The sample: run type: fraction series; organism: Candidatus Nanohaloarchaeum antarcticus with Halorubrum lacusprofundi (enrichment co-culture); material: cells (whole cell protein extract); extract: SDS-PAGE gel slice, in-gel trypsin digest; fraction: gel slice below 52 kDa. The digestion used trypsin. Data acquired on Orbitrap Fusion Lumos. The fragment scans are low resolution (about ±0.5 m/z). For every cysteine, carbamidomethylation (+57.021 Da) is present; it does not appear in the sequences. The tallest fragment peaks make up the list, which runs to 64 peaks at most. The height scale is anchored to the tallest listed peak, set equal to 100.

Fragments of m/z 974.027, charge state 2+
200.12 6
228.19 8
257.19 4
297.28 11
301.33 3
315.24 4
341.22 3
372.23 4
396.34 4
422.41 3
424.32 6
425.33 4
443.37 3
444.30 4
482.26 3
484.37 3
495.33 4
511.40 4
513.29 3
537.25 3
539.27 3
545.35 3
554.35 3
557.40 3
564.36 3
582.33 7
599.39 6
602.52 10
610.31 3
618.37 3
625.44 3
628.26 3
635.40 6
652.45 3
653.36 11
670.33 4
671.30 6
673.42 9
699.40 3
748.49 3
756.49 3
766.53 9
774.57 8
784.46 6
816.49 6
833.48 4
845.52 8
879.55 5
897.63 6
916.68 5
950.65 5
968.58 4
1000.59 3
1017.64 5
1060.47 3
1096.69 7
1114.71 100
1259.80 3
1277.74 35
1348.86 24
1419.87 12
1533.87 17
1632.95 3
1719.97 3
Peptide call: NLSVNAAYPTAATAGTLLAK, probability 99%
Mods: none | Elemental formula: C86H143N23O28 | Calculated mass: 1946.0473 Da | Backbone bonds with an ion: 15 of 19 | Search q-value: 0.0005 | Precursor neutral mass: 1946.039 Da | Residues whose order the peaks leave open: N1-L2, L17-K20
Identified fragments:
| m/z | ion |
|---|---|
| 228.19 | b2 |
| 297.28 | b3-H2O |
| 315.24 | b3 |
| 396.34 | b4-H2O |
| 444.30 | y4 |
| 511.40 | b5-NH3 |
| 545.35 | y5 |
| 582.33 | b6-NH3 |
| 599.39 | b6 |
| 602.52 | y6 |
| 652.45 | b7-H2O |
| 653.36 | b7-NH3 |
| 670.33 | b7 |
| 673.42 | y7 |
| 756.49 | y8-H2O |
| 774.57 | y8 |
| 816.49 | b8-NH3 |
| 833.48 | b8 |
| 845.52 | y9 |
| 916.68 | y10 |
| 1000.59 | y11-NH3 |
| 1017.64 | y11 |
| 1096.69 | y12-H2O |
| 1114.71 | y12 |
| 1259.80 | y13-H2O |
| 1277.74 | y13 |
| 1348.86 | y14 |
| 1419.87 | y15 |
| 1533.87 | y16 |
| 1632.95 | y17 |
| 1719.97 | y18 |